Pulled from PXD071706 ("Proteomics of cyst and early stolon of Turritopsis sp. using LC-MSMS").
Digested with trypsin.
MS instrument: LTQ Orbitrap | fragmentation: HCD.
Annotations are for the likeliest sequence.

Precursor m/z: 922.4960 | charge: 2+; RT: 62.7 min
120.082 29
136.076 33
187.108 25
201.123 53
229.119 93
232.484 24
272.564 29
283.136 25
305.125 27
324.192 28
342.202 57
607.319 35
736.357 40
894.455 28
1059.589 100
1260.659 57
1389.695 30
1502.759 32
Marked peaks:
607.319  y6
736.357  y7 +E
1059.589  y10 +PLL
1260.659  y12 +SN
1389.695  y13 +E
1502.759  y14 +L
229.119  b2 +DI
342.202  b3 +I
324.192  b3-18
201.123  a2
120.082  immonium F
Best match: DIILESNPLLEAFGNAK (85%)
Modified residues: none | Elemental formula: C83H134N20O27 | Matched intensity: 74% | Neutral mass: 1842.977 Da | Residues the ladder does not order: D1-I2, S6-N7, P8-L10, A12-K17